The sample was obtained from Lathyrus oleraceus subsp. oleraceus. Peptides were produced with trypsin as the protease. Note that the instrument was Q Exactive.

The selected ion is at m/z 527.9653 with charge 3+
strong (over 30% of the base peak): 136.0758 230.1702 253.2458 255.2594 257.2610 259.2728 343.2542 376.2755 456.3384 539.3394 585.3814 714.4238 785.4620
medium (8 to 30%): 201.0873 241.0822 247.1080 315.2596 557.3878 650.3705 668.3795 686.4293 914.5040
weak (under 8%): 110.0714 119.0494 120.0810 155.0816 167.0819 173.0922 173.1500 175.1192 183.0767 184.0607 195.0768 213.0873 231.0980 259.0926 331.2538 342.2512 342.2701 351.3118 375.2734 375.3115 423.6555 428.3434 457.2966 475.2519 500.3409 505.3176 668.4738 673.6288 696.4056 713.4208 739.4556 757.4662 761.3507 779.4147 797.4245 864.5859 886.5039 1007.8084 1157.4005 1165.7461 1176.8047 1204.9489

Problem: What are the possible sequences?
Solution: (tmt)-ILEEAEEYK(tmt) [probable]

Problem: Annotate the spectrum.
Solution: 376.2755 y1, 539.3394 y2, 668.3795 y3, 797.4245 y4, 343.2542 b1, 456.3384 b2, 585.3814 b3, 714.4238 b4, 785.4620 b5, 914.5040 b6, 650.3705 y3-H2O, 779.4147 y4-H2O, 315.2596 a1, 428.3434 a2, 557.3878 a3, 686.4293 a4, 757.4662 a5, 886.5039 a6, 173.0922 internal EA-CO, 183.0767 internal EA-H2O, 201.0873 internal EA, 231.0980 internal EE-CO, 241.0822 internal EE-H2O, 259.0926 internal EE, 136.0758 imm Y, 230.1702 whole tag

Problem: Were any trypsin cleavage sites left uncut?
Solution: It has none.